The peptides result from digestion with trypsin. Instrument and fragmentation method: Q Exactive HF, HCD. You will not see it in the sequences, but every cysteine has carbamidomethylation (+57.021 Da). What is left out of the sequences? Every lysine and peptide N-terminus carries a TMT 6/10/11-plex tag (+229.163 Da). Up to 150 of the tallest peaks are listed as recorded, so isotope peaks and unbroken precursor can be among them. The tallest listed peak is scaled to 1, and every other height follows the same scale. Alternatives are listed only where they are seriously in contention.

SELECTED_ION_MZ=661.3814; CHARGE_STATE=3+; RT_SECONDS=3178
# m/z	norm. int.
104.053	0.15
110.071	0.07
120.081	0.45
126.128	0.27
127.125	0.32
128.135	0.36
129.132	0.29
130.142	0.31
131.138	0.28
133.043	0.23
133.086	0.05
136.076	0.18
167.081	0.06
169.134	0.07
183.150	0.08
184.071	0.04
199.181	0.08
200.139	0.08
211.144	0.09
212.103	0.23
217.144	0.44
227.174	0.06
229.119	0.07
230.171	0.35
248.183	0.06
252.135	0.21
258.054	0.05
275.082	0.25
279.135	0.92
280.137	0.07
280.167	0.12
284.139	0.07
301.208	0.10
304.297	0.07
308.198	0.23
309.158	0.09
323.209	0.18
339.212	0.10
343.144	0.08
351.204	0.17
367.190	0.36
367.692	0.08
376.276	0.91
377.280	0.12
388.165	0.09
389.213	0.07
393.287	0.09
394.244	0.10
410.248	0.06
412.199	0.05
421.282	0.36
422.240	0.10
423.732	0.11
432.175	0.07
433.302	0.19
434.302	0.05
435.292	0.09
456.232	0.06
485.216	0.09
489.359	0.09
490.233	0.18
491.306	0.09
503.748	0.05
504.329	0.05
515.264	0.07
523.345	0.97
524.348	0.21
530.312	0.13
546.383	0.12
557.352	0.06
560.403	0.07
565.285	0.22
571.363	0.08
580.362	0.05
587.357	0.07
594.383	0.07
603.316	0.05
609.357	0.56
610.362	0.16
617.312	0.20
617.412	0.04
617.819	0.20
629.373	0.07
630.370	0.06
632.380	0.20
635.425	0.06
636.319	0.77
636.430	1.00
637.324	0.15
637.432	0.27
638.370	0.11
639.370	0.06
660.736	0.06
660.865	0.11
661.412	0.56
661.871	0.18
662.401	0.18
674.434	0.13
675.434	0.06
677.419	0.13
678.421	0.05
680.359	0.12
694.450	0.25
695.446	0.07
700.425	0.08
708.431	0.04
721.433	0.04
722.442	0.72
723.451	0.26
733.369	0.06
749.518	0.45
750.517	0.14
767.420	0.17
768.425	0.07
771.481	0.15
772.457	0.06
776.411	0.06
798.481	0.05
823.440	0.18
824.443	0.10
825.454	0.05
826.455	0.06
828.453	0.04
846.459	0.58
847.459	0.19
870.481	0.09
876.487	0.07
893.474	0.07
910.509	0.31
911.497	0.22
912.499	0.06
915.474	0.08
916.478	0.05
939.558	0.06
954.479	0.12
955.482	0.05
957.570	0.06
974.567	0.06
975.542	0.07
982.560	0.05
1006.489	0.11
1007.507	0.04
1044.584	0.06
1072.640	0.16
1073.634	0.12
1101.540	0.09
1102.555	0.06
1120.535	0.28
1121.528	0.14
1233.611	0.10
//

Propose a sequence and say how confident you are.
1. GYDAPLCNLILFK, probability 99%

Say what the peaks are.
636.430 (y3); 523.345 (y2); 376.276 (y1); 636.319 (b4); 846.459 (b6); 749.518 (y4); 120.081 (immonium F); 128.135 (reporter); 230.171 (tag ion); 127.125 (reporter); 130.142 (reporter); 129.132 (reporter); 131.138 (reporter); 1120.535 (b8); 126.128 (reporter); 637.432 (y3 isotope); 133.043 (immonium C(cam)); 565.285 (b3); 524.348 (y2 isotope); 847.459 (b6 isotope); 136.076 (immonium Y); 637.324 (b4 isotope); 750.517 (y4 isotope); 377.280 (y1 isotope); 1006.489 (b7); 1233.611 (b9); 388.165 (internal LCN); 485.216 (internal PLCN); 733.369 (b5); 828.453 (b6-H2O)

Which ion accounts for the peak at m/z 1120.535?
The signal at m/z 1120.535 is annotated b8: the first 8 residues (GYDAPLCN), charge 1+.

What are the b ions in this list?
b3, b4, b5, b6, b7, b8 and b9.